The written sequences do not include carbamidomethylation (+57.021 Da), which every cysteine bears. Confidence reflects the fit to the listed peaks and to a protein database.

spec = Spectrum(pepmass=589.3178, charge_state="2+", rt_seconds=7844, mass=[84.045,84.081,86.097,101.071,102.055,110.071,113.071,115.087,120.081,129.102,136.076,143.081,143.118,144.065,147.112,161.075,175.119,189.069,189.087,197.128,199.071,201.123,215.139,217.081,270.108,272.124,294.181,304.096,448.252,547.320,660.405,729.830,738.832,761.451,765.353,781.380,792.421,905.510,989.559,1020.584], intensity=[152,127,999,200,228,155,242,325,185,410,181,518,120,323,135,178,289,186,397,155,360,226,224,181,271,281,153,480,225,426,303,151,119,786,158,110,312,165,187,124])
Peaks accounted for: y1 175.119, y4 448.252, y5 547.320, y6 660.405, y7 761.451, y9 989.559, b2 189.069, b3 304.096, a2 161.075, imm(L/I) 86.097
Sequence: GMDITIVTTAR
Assignment confidence: 99%
PTMs: none | Formula: C49H88N14O17S | Calculated monoisotopic mass: 1176.6173 Da | Mass error: +3.2 ppm | Matched intensity: 38% | Cleavages seen: 7 of 10 | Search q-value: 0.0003

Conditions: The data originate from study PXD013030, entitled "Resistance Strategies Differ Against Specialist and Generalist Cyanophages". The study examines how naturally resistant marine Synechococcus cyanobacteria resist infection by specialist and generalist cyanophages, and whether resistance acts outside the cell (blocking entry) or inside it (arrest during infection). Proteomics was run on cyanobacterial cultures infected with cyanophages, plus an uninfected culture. Recorded for this sample: organism: Synechococcus; treatment: cyanophage infection. For digestion, trypsin was used. Measured on Q Exactive (HCD).